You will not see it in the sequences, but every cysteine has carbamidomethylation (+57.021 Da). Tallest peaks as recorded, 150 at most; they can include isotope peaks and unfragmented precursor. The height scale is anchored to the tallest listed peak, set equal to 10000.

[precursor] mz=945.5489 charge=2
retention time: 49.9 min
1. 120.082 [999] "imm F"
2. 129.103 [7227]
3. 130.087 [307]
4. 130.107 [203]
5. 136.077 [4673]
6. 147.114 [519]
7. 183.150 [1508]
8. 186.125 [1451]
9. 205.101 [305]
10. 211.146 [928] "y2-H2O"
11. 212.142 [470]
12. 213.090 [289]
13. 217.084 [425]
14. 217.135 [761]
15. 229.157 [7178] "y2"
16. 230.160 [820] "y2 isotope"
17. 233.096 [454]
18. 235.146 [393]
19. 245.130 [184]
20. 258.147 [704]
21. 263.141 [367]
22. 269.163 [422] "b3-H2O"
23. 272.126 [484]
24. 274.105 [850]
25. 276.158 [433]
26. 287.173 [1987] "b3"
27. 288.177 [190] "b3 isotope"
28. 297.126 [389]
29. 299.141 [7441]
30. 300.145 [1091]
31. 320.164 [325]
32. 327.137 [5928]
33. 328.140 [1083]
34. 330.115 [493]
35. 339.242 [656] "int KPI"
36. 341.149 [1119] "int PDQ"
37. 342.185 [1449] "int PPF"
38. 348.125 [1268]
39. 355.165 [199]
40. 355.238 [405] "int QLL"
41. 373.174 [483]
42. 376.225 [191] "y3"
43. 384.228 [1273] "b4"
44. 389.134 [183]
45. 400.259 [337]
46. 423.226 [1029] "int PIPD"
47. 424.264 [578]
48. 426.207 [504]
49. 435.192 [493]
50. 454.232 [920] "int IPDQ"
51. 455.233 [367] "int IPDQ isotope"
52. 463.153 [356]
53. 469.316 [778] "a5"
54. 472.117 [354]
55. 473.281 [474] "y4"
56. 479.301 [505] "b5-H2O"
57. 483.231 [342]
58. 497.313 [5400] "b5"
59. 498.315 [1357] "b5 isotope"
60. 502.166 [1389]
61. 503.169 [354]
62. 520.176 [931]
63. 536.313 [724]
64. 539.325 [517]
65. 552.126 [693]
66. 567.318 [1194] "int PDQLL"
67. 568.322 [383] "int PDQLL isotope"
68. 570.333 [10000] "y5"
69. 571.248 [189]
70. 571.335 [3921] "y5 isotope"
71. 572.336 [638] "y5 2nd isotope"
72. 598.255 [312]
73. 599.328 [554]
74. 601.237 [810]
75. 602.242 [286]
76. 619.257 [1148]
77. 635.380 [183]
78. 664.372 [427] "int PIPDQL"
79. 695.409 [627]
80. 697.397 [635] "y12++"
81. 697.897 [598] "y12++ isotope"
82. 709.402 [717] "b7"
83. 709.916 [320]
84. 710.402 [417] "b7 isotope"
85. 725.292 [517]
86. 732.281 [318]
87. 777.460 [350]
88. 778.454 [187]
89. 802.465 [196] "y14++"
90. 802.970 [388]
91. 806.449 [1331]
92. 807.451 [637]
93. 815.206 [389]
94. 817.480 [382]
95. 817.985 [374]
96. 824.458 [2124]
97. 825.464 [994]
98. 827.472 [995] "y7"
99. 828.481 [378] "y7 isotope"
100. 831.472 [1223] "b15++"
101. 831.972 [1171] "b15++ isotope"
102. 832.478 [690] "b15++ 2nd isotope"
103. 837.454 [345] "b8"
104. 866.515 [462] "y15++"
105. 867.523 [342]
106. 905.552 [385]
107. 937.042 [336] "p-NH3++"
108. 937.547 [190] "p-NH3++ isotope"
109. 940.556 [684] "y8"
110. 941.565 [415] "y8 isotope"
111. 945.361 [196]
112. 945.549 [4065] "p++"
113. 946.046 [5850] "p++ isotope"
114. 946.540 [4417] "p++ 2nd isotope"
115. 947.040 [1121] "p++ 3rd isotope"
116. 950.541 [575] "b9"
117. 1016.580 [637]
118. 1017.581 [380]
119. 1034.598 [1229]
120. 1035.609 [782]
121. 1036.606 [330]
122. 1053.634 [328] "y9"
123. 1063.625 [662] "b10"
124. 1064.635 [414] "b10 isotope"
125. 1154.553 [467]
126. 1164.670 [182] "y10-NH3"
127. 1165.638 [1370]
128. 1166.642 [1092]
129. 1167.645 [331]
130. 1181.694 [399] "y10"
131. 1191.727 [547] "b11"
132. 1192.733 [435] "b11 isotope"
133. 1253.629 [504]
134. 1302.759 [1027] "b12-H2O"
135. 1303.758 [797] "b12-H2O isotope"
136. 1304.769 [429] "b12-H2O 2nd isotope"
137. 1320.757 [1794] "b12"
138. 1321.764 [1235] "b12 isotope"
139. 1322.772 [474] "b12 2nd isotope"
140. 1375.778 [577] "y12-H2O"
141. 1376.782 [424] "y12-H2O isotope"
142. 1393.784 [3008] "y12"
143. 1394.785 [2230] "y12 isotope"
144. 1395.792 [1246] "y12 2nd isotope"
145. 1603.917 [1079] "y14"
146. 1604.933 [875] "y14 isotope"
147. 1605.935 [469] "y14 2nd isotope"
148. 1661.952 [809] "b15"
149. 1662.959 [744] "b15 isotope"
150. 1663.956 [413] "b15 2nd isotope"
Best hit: TGKPIPDQLLKEPPFPL
Confidence: almost certain, 99%
Elemental formula: C90H144N20O24 | Calculated monoisotopic mass: 1889.0662 Da | Precursor mass error: +9.0 ppm | Explained intensity: 57% | Bond coverage: 13 of 16 | Source protein: 3-hydroxyanthranilate 3,4-dioxygenase (HAAO, P46952) | Residues: 156-172 | Species: Homo sapiens | Order taken from the database: T1-G2, P6-D7, P16-L17

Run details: Sample: Homo sapiens. Note that fragmentation was by HCD.